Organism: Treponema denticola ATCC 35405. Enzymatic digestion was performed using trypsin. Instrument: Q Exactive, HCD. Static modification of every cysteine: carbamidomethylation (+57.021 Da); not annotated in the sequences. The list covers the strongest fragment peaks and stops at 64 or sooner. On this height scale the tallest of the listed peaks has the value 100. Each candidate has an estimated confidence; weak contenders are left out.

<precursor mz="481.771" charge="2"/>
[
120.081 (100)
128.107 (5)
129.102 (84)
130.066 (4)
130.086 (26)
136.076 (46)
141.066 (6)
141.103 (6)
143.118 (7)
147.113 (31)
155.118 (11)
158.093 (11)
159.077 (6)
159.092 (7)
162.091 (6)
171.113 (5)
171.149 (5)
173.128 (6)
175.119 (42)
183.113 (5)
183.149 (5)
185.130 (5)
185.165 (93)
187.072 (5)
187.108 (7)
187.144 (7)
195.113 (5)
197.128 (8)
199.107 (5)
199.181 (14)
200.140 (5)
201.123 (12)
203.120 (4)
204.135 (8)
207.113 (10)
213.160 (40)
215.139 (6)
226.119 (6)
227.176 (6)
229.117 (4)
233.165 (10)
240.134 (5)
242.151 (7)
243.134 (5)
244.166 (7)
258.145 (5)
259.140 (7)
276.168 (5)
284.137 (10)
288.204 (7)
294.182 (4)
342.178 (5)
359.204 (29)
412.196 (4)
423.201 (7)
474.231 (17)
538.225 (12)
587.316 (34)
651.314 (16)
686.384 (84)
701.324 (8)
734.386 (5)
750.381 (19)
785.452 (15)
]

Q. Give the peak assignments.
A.
175.119,y1
276.168,y2
423.201,y3
538.225,y4
651.314,y5
750.381,y6
213.160,b2
158.093,y1-NH3
259.140,y2-NH3
359.204,y3-CH4SO
474.231,y4-CH4SO
587.316,y5-CH4SO
686.384,y6-CH4SO
785.452,y7-CH4SO
185.165,a2

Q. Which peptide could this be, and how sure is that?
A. IVVLDM[+15.9949]TR (99%)

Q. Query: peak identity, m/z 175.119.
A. That peak, m/z 175.119, is y1: the last residue (R), charge 1+.

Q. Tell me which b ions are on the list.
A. b2.

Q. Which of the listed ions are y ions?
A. y1, y2, y3, y4, y5 and y6.